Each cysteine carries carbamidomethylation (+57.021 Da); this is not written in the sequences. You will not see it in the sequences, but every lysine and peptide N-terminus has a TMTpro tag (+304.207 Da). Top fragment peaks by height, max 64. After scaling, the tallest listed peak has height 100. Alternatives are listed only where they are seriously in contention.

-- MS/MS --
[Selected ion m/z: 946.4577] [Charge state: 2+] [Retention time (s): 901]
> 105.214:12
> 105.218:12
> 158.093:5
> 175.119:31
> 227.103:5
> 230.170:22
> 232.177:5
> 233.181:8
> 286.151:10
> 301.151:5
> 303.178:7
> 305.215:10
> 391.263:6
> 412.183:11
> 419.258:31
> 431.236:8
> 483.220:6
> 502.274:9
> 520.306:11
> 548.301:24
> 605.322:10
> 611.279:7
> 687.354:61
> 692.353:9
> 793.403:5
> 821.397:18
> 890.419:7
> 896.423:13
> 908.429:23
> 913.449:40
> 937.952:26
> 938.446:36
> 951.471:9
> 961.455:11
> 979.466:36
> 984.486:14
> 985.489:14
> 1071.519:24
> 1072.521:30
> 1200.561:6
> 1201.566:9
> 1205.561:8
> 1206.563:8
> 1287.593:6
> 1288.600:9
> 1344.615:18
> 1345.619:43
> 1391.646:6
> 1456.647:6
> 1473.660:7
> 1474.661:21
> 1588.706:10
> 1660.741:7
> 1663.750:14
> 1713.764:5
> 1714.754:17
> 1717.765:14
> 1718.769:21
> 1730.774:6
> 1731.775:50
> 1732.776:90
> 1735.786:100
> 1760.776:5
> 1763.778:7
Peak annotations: y1 +R (175.119); y2 +Q (303.178); y3 +Q (431.236); y4 +A (502.274); y6 +GQ (687.354); y8 +PE (913.449); y9 +A (984.486); y10 +S (1071.519); y11 +E (1200.561); y12 +S (1287.593); y13 +G (1344.615); y14 +E (1473.660); b1 +N (419.258); b2 +E (548.301); b3 +G (605.322); b4 +S (692.353); b5 +E (821.397); b6 +S (908.429); b7 +A (979.466); b9 +PE (1205.561); y1-NH3 (158.093); y2-NH3 (286.151); y8-NH3 (896.423); b6-H2O (890.419); b7-H2O (961.455); a1 (391.263); a2 (520.306); a5 (793.403); a7 (951.471); parent-NH3²⁺ (937.952); int PE (227.103); int PEGQ (412.183); int PEGQA (483.220); int PEGQAQ (611.279); cleaved tag (305.215); parent-NH3²⁺+i (938.446); y9+i (985.489); y10+i (1072.521); b9+i (1206.563); y12+i (1288.600)
Call: NEGSESAPEGQAQQR
Probability: 99%
Chemical formula: C69[13C]7H123N23[15N]2O31
Precursor error: +0.9 ppm
Backbone bonds with an ion: 12 of 14
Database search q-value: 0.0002
Taxon: Homo sapiens
Neutral mass: 1890.901 Da

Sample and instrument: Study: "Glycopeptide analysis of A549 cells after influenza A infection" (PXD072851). Recorded for this sample: organism: Homo sapiens; influenza A virus; strain: A549; material: cells; fraction: F13. Digest: trypsin. Precursor fragmentation: HCD.